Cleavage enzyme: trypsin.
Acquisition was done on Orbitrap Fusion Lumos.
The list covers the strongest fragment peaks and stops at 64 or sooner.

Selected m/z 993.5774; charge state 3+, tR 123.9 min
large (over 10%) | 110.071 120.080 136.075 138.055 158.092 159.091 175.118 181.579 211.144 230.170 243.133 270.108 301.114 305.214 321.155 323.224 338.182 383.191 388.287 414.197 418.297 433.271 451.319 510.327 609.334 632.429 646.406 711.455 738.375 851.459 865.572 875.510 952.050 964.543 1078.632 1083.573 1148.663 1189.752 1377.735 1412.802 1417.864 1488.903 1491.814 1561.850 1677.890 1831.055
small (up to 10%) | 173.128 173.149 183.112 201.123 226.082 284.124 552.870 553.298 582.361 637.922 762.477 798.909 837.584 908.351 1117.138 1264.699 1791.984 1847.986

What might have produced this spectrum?
[TMTpro]-QK[TMTpro]PGIGLDAINDALLLEASIYR
Confidence in the match: 0.99

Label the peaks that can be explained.
136.075: imm(Y), 158.092: y1-NH3, 173.128: SI-CO internal, 175.118: y1, 183.112: SI-H2O internal, 201.123: SI internal, 243.133: LE internal, 301.114: NDA internal, 305.214: whole tag, 321.155: y2-NH3, 338.182: y2, 414.197: DAIN internal, 433.271: b1, 510.327: b4++, 553.298: PGIGLD internal, 609.334: y5, 738.375: y6, 837.584: a2, 851.459: y7, 865.572: b2, 964.543: y8, 1148.663: y10, 1189.752: b6, 1377.735: y12, 1417.864: b8, 1488.903: b9, 1561.850: y14, 1831.055: b12

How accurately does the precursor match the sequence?
The calculated m/z comes out at 993.5772, for an error of +0.2 ppm.

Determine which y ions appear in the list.
y1, y2, y5, y6, y7, y8, y10, y12 and y14.